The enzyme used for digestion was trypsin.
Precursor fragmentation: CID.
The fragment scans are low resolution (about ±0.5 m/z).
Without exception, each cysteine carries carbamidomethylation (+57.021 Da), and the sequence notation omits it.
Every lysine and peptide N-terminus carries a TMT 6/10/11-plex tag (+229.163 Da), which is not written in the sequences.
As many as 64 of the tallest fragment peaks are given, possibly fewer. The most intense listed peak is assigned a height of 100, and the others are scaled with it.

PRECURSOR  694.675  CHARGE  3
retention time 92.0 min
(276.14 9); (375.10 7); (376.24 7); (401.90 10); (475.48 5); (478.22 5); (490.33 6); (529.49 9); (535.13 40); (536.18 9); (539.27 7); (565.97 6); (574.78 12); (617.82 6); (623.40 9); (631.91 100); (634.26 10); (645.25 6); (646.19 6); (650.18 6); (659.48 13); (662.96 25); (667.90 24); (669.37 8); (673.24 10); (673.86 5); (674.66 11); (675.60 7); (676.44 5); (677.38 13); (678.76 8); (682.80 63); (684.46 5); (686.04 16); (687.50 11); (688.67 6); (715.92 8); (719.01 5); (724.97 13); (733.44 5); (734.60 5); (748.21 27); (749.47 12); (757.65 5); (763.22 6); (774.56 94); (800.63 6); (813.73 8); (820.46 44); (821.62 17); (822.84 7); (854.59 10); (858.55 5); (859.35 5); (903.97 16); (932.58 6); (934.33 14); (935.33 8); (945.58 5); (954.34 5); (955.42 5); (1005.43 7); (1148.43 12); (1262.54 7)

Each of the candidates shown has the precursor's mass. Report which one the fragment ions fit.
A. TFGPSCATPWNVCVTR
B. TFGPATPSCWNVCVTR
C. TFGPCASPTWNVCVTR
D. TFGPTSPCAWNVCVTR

D. The matched b and y ions number 12 for A, 10 for B, 11 for C and 15 for D.

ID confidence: 99%
Fragment ions: 276.14 is y2; 375.10 is y3; 634.26 is y5; 748.21 is y6; 934.33 is y7; 1005.43 is y8; 1262.54 is y10; 631.91 is y10++; 478.22 is b2; 733.44 is b5; 820.46 is b6; 539.27 is b8++; 1148.43 is b9; 667.90 is b10++; 724.97 is b11++; 854.59 is b13++; 903.97 is b14++; 954.34 is b15++; 715.92 is b11-H2O++; 535.13 is y4 or b3; 774.56 is b12++ or y13++; 821.62 is b6 M+1; 935.33 is y7 M+1